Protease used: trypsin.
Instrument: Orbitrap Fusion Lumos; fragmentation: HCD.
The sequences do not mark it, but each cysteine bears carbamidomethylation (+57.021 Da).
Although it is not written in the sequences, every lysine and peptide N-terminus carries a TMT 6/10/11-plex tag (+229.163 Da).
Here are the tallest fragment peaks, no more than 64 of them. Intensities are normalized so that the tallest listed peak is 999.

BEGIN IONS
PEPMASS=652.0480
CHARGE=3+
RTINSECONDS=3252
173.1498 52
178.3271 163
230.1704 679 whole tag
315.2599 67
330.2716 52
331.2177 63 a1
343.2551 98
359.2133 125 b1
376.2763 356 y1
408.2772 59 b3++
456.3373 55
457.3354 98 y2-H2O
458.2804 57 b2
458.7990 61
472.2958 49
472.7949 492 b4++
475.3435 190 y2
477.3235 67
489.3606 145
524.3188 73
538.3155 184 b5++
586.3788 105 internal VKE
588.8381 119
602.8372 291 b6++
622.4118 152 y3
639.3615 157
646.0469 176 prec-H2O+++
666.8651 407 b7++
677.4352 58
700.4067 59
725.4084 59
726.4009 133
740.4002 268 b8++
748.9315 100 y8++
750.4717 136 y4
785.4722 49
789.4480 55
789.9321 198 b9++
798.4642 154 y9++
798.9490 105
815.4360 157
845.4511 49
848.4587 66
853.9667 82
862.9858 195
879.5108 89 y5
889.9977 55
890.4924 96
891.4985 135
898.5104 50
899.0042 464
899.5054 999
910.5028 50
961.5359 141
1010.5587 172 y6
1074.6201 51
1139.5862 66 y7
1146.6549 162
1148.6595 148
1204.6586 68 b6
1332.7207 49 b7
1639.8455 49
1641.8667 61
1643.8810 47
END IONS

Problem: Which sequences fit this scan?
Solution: EVKEMEQFVK
Probability: 99%

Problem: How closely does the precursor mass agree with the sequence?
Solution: theoretical_mz=652.0477; error=+0.4 ppm.

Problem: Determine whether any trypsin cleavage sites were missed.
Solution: 1, on the C-terminal side of K3.

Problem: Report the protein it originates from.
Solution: Testin (TES, Q9UGI8), residues 171 to 180.

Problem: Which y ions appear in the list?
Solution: y1, y2, y3, y4, y5, y6, y7, y8 and y9.